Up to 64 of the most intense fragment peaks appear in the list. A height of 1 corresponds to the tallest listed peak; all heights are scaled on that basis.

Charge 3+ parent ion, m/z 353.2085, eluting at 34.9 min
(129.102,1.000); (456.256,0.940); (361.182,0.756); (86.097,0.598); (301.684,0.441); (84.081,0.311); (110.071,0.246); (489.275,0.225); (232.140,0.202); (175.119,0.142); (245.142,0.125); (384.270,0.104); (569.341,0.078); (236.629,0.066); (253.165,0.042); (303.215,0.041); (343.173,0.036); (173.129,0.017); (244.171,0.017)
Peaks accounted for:
175.12 y1
232.14 y2
361.18 y3
489.28 y4
245.14 y4++
301.68 y5++
456.26 b4
569.34 b5
343.17 y3-H2O
236.63 y4-NH3++
253.17 b2-NH3
84.08 imm(K-NH3)
86.10 imm(L/I)
Top candidate: IRADLKEGR
Conf.: near certain, 99%
Other possibilities: none
Calculated mass: 1056.6040 Da; Share of listed intensity explained: 74%; Cleavages seen: 5 of 8; From protein: Aspartate kinase (PP_4473, Q88EI9); Protein positions: 121-129; Organism: Pseudomonas putida; Measured neutral mass: 1056.604 Da; Stretches of unproven order: I1-D4

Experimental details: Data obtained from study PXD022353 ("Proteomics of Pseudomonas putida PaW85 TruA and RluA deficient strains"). The sample was sourced from Pseudomonas putida KT2440. Experimental condition: strain: PaW85 (KT2440 isogenic); material: whole cells; genotype: wild type; medium: M9 glucose + casamino acids; time: mid-log phase. Protease for the digest: trypsin. Instrument | LTQ Orbitrap XL.